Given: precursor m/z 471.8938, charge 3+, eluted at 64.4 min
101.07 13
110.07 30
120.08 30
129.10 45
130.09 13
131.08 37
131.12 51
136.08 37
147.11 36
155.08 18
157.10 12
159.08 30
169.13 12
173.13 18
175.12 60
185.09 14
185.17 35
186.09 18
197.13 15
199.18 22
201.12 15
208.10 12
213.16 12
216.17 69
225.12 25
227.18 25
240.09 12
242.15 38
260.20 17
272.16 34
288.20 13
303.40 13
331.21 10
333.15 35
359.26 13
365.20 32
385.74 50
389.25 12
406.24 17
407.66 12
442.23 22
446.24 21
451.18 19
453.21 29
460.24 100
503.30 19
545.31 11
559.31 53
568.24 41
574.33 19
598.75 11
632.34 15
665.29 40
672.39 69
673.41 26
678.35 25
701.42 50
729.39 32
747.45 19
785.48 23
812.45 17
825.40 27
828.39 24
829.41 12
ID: KYTLGDAPDYDR (90%)
Modifications: none
Precursor error: +1.7 ppm
Intensity explained: 17%
Protein match: Glutathione S-transferase Mu 5 (GSTM5, P46439)
Location: 32-43
Species: Homo sapiens
Observed mass: 1412.660 Da
Assignments: y(1) +R = 175.12; y(3) +YD = 453.21; y(4) +D = 568.24; y(5) +P = 665.29; y(5)++ = 333.15; b(6) = 678.35; b(5)-H2O = 545.31; b(8)-NH3 = 829.41; imm Y = 136.08

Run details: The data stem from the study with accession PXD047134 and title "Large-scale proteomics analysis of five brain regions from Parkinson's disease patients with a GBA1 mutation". Taxon: Homo sapiens. Recorded for this sample: material: brain tissue; clinical group: idiopathic Parkinson's disease. The protease here was trypsin. MS2 spectra: HCD, acquired on Q Exactive HF.